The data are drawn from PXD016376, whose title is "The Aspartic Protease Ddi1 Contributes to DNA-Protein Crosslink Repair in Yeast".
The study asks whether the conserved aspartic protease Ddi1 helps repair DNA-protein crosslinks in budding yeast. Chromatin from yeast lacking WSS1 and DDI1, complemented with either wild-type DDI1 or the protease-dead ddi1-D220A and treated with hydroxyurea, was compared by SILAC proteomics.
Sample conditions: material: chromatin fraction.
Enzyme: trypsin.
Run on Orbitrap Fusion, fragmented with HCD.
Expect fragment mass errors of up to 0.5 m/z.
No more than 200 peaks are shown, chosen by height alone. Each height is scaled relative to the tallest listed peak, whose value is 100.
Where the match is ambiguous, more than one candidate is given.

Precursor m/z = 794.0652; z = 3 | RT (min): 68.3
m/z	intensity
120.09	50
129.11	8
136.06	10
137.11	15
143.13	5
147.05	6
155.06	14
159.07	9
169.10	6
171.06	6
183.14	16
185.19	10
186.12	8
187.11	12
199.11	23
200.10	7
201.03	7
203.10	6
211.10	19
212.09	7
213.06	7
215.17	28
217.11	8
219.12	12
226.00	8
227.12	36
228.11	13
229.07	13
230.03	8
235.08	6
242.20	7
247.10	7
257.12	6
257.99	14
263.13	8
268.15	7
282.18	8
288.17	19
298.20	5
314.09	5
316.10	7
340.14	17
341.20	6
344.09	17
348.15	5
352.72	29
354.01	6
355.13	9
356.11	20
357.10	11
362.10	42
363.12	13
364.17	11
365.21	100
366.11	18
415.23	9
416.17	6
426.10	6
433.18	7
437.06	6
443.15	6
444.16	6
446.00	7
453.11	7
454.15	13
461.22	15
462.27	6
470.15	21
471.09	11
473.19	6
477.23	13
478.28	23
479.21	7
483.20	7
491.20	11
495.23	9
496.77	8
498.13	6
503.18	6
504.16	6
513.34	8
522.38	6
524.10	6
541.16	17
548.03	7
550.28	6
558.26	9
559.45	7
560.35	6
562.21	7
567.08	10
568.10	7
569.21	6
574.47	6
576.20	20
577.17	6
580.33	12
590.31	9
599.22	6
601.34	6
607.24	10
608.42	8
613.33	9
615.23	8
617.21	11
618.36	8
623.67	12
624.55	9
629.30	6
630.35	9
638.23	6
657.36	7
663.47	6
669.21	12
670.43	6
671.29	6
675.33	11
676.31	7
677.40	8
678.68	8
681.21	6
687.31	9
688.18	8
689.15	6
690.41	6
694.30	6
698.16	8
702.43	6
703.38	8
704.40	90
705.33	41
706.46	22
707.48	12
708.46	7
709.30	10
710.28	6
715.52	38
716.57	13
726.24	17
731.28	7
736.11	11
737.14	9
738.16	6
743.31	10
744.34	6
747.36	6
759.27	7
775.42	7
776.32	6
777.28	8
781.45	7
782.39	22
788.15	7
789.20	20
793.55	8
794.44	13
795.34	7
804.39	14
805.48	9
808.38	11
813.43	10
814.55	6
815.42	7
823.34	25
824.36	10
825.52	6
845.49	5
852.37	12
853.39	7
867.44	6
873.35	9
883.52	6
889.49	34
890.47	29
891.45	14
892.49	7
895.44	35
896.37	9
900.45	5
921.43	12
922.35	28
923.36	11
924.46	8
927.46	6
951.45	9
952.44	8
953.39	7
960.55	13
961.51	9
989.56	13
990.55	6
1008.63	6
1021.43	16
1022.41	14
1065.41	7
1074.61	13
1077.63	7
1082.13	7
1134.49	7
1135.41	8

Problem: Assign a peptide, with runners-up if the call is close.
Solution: DTGKVELFVQEIVVSEEDSEK
Assignment confidence: firm, 99%

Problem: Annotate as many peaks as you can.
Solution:
* 120.09 = immonium F
* 147.05 = y1
* 199.11 = b2-H2O
* 217.11 = b2
* 478.28 = y4
* 479.21 = y4 13C
* 607.24 = y5
* 613.33 = b6-NH3
* 630.35 = b6
* 736.11 = y6
* 743.31 = b7
* 744.34 = b7 13C
* 823.34 = y7
* 824.36 = y7 13C
* 922.35 = y8
* 923.36 = y8 13C
* 989.56 = b9
* 990.55 = b9 13C
* 1021.43 = y9
* 1134.49 = y10

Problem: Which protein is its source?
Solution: Post-transcriptional regulator MKT1 (MKT1, P40850), residues 330 to 350.